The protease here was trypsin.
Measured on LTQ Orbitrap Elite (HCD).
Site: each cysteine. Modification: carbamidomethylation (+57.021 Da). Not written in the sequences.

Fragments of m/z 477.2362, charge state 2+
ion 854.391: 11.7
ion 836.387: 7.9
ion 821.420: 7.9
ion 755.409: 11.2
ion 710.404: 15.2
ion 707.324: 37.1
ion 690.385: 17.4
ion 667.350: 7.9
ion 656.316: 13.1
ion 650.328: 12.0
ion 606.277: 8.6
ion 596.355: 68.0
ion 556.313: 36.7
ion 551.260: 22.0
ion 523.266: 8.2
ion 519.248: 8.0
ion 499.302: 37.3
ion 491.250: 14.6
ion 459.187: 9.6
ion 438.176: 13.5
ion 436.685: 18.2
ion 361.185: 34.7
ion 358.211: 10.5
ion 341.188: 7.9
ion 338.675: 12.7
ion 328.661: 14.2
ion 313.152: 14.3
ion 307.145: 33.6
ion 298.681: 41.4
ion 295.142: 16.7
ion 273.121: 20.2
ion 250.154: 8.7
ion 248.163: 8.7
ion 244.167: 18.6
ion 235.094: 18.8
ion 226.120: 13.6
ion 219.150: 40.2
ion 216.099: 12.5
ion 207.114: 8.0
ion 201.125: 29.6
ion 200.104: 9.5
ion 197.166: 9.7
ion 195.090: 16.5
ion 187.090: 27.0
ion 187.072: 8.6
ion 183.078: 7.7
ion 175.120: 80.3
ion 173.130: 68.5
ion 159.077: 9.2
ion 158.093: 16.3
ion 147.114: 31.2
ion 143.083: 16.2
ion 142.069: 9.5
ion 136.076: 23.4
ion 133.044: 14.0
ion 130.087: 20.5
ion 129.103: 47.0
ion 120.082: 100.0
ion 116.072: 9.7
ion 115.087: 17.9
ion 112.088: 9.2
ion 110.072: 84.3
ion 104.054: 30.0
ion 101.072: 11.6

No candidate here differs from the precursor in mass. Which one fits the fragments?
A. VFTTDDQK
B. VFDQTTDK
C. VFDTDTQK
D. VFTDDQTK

Which one? D, VFTDDQTK. b and y ions matched in the spectrum: 4 for A, 3 for B, 4 for C and 6 for D.

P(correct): 0.99
Ions assigned:
- 120.082: immonium F
- 129.103: y1-H2O
- 219.150: a2
- 707.324: y6
- 147.114: y1
- 130.087: y1-NH3
- 491.250: y4
- 854.391: y7
- 101.072: immonium Q
- 358.211: y3-H2O
- 248.163: y2
- 606.277: y5
- 836.387: y7-H2O